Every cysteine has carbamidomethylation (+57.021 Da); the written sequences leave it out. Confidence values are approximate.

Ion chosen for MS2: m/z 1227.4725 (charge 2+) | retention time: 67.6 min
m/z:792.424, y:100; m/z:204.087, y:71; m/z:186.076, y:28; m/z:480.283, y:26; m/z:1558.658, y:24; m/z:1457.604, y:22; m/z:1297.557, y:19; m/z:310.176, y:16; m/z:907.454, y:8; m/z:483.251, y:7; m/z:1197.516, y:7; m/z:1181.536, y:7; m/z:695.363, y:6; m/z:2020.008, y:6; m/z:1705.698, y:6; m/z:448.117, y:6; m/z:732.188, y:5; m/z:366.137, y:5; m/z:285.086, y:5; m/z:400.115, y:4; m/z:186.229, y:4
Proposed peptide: WDDGCDFTCTCEDPSQGLYK - 90%
Mods: only the fixed ones
Molecular formula: C102H144N26O39S3
Share of listed intensity explained: 60%
Bonds covered: 9 of 19
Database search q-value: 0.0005
From protein: Uncharacterized protein (DPMN_176532, A0A9D4E9N2)
Observed mass: 2452.930 Da
Identified fragments:
- 310.18: y2
- 480.28: y4
- 695.36: y6
- 792.42: y7
- 907.45: y8
- 1297.56: y11
- 1457.60: y12
- 1558.66: y13
- 1705.70: y14

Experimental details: Biological source: Dreissena polymorpha. The digestion used trypsin. MS/MS acquired on Q Exactive HF.